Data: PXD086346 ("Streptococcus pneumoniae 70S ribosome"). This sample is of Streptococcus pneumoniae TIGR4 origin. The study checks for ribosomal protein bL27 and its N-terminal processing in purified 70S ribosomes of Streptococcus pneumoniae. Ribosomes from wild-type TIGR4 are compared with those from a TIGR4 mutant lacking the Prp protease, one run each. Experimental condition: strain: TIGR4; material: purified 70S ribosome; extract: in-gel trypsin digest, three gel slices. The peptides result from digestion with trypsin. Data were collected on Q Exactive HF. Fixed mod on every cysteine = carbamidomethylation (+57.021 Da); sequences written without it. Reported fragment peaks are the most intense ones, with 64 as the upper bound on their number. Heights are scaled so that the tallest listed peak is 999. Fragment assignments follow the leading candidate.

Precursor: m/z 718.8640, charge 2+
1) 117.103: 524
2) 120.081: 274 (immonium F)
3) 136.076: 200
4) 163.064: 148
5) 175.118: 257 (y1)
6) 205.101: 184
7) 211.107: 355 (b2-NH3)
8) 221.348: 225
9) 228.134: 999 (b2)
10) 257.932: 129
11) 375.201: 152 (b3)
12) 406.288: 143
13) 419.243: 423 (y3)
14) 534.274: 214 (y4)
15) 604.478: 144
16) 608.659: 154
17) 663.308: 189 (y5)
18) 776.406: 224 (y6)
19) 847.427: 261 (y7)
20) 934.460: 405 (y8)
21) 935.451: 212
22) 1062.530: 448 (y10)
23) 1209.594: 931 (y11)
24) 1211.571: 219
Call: VQFGASALEDMLR (prob. 0.99)
Error: +0.3 ppm; Explained intensity: 69%; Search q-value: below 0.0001; From protein: Glutamate 5-kinase (proB, Q97R95); Taxon: Streptococcus pneumoniae